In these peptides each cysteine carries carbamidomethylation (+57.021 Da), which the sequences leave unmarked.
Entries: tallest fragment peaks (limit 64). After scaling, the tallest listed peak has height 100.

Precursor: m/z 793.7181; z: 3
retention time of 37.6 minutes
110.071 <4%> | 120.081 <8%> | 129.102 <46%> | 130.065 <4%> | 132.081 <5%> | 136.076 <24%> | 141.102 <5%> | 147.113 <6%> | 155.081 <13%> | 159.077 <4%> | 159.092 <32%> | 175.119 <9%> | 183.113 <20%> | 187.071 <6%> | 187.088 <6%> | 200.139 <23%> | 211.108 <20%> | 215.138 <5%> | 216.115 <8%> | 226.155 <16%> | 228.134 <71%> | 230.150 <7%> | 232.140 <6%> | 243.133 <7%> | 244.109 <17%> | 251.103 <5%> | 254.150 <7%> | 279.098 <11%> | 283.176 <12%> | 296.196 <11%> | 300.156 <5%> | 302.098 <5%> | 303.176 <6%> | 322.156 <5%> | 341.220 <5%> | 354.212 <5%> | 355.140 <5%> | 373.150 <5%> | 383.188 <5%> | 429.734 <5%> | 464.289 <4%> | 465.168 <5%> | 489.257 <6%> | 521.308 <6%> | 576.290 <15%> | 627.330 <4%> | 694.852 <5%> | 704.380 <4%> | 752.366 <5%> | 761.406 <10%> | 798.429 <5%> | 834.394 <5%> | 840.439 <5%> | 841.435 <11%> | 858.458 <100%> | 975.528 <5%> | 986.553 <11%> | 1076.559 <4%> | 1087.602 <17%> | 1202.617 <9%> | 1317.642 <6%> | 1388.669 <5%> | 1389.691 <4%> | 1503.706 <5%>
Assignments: 175.119 (y1 +R), 232.140 (y2 +G), 303.176 (y3 +A), 489.257 (y4 +W), 576.290 (y5 +S), 704.380 (y6 +K), 761.406 (y7 +G), 858.458 (y8 +P), 429.734 (y8++), 986.553 (y9 +K), 1087.602 (y10 +T), 1202.617 (y11 +D), 1317.642 (y12 +D), 1388.669 (y13 +A), 694.852 (y13++), 1503.706 (y14 +D), 752.366 (y14++), 228.134 (b2 +LN), 341.220 (b3 +I), 840.439 (y8-H2O), 841.435 (y8-NH3), 211.108 (b2-NH3), 200.139 (a2), 155.081 (int. PG), 159.077 (int. EG-CO), 187.071 (int. EG), 215.138 (int. IE-CO), 216.115 (int. GW-CO), 226.155 (int. KP), 230.150 (int. TK), 243.133 (int. IE), 244.109 (int. GW), 251.103 (int. YD-CO), 279.098 (int. YD), 283.176 (int. KPG), 300.156 (int. IEG), 302.098 (int. DAD), 355.140 (int. EGW-H2O), 373.150 (int. EGW), 627.330 (int. PGKSWA), 136.076 (Imm-Y), 159.092 (Imm-W)
Suggested sequence: LNIEGWYDADDTKPGKSWAGR, high
PTMs: none | Theoretical neutral mass: 2378.1291 Da | Precursor mass error: +1.4 ppm | Cleavages seen: 16 of 20 | Measured neutral mass: 2378.132 Da

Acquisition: Recorded for this sample: run type: standard. Fragmented using HCD. Material: synthetic peptides.